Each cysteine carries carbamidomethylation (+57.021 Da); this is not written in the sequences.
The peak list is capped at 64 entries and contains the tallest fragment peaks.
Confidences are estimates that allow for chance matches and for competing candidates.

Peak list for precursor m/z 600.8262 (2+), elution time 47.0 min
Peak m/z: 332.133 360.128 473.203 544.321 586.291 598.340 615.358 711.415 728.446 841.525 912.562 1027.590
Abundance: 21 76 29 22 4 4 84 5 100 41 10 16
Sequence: [Acetyl]-MDALIAQLQR, 50% / [Acetyl]-MDALIAQIQR, 50%
Measured neutral mass: 1199.638 Da
Peak annotations for the leading candidate: {"332.133": "a3", "360.128": "b3", "473.203": "b4", "544.321": "y4", "586.291": "b5", "615.358": "y5", "711.415": "y6-NH3", "728.446": "y6", "841.525": "y7", "912.562": "y8", "1027.590": "y9"}

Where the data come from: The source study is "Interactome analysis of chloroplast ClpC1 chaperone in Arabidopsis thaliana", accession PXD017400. Material from Arabidopsis thaliana was analysed. Strep-Tactin XT affinity purification, SDS-PAGE, 6 gel slices per lane, in-gel trypsin digestion, nanoLC C18 100 min gradient, Q Exactive data-dependent MS/MS. Conditions of this sample: material: rosette leaf, StrepTactin affinity eluate. The proteins were cleaved with trypsin. Note that the instrument was Q Exactive.